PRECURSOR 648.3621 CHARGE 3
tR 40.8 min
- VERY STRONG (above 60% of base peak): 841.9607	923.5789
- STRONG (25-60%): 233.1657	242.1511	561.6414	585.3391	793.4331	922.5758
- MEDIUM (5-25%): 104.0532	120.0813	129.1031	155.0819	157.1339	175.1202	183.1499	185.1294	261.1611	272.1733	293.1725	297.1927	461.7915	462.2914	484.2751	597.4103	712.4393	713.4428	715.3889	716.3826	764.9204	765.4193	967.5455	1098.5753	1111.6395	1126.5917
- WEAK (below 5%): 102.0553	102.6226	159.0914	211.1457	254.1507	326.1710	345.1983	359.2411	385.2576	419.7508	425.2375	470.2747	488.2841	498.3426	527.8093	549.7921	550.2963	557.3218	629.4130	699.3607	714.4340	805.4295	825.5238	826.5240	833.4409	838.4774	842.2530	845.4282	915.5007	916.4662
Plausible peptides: {"IFPGVFRPLAEMPEALR": "99%"}
Chemical formula: C91H143N23O22S | Calculated monoisotopic mass: 1942.0499 Da | Explained intensity: 54% | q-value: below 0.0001 | Protein: UPF0182 protein SAMN02745219_00897 (SAMN02745219_00897, A0A1M6DFG6)
Marked peaks:
175.1202 → y1
359.2411 → y3
488.2841 → y4
585.3391 → y5
293.1725 → y5++
716.3826 → y6
845.4282 → y7
916.4662 → y8
1126.5917 → y10
715.3889 → y12++
764.9204 → y13++
793.4331 → y14++
841.9607 → y15++
561.6414 → y15+++
915.5007 → y16++
261.1611 → b2
470.2747 → y4-H2O
699.3607 → y6-NH3
833.4409 → y15-NH3++
233.1657 → a2
155.0819 → int PG
157.1339 → int LA-CO
183.1499 → int PL-CO
185.1294 → int LA
211.1457 → int PL
254.1507 → int PGV
557.3218 → int PGVFR
102.0553 → imm. E
104.0532 → imm. M
120.0813 → imm. F
765.4193 → y13++ 13C

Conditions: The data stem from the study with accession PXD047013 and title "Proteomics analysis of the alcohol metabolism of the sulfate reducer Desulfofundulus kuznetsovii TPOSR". The analysed material came from Desulfofundulus sp. TPOSR. Experimental condition: strain: TPOSR (DSM 110707); genome: GCF_011393055.1; material: cells; treatment: lactate (20 mM) as electron donor; time: mid-exponential phase. Protein digestion was performed with trypsin. For these measurements the instrument was Orbitrap Exploris 480 and fragmentation was done by HCD.